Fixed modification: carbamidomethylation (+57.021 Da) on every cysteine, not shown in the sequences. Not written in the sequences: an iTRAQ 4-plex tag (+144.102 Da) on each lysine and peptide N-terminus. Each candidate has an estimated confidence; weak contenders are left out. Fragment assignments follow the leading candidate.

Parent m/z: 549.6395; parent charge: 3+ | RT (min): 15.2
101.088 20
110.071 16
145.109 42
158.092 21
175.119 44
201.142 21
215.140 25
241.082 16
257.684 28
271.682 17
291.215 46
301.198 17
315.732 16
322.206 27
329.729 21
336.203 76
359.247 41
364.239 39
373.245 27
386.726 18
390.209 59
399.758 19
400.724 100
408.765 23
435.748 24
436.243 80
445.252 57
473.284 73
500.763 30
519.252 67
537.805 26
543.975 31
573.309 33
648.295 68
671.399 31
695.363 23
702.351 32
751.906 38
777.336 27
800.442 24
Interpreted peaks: 175.119: y1, 445.252: y4, 573.309: y5, 702.351: y6, 695.363: y11++, 329.729: b3++, 373.245: b4++, 408.765: b5++, 473.284: b6++, 537.805: b7++, 158.092: y1-NH3, 364.239: b4-H2O++, 399.758: b5-H2O++, 145.109: whole tag
ID: LKQSAEEQAQAR (very high, 99%)
Chemical formula: C63[13C]6H119N21[15N]2O23 | Error: -1.5 ppm | Bonds covered: 8 of 11 | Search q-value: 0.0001 | From protein: Plectin (PLEC, Q15149) | Protein's organism: Homo sapiens | Precursor neutral mass: 1645.897 Da

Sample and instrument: This sample is of Homo sapiens origin. Sample details: material: brain vessel tissue; groups in itraq mix: control and three intracranial aneurysm subgroups (pooled). enzyme=trypsin. Mass spectrometer: LTQ Orbitrap. Fragmentation method: HCD.